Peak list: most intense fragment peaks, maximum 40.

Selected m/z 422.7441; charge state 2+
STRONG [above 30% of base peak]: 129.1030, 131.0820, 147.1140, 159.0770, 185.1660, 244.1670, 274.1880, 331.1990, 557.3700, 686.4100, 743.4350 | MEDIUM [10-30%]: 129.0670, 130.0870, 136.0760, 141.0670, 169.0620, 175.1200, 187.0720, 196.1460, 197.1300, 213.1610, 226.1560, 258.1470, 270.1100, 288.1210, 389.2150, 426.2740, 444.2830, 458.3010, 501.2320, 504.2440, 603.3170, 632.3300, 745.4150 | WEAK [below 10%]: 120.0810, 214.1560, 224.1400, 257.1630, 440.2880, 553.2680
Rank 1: TGEILSPK [99%]
PTMs: none
Molecular formula: C37H65N9O13
Mass error: +4.1 ppm
Share of listed intensity explained: 62%
Neutral mass: 843.474 Da
Stretches of unproven order: none
Ion assignments: 147.1140: y1; 244.1670: y2; 331.1990: y3; 444.2830: y4; 557.3700: y5; 686.4100: y6; 743.4350: y7; 159.0770: b2; 288.1210: b3; 129.1030: y1-H2O; 130.0870: y1-NH3; 226.1560: y2-H2O; 426.2740: y4-H2O; 141.0670: b2-H2O; 270.1100: b3-H2O; 131.0820: a2; 169.0620: internal GE-H2O; 187.0720: internal GE

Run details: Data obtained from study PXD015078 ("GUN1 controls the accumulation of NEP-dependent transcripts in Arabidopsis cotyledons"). Sampled organism(s): Arabidopsis thaliana. Sample details: strain: Col-0; genotype: wild type; material: seedlings (cotyledons); treatment: none (no lincomycin); time: 6 days after sowing; extract: soluble protein fraction. Digestion: trypsin. The instrument in this experiment was Q Exactive.